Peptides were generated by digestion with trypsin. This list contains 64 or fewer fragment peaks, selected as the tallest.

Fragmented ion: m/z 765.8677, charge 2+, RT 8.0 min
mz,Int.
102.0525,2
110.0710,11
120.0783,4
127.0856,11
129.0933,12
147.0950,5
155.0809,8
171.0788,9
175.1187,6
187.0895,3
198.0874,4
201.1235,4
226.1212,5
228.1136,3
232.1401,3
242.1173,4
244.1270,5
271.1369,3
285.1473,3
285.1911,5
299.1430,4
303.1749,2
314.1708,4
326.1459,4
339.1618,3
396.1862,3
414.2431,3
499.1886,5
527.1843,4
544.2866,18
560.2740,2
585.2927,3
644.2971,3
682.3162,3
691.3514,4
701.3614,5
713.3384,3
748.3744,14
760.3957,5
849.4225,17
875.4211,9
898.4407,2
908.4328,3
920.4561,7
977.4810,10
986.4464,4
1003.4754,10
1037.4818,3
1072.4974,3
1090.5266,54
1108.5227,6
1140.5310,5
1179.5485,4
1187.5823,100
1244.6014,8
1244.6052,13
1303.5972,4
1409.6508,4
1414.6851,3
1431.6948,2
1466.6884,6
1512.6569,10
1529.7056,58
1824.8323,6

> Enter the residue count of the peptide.
17 residues.

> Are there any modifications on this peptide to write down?
Yes. To report: oxidation on P6.

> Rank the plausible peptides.
GTQGPP(ox)GATGFPGSAGR (prob. 90%)

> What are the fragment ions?
y1 = 175.1187; y2 = 232.1401; y3 = 303.1749; y6 = 544.2866; y7 = 691.3514; y8 = 748.3744; y9 = 849.4225; y10 = 920.4561; y11 = 977.4810; y12 = 1090.5266; y13 = 1187.5823; y14 = 1244.6014; b8 = 682.3162; y13-H2O++ = 585.2927; b4-H2O = 326.1459; GP-CO internal = 127.0856; GP internal = 155.0809; QGPP(ox) internal = 396.1862; imm(F) = 120.0783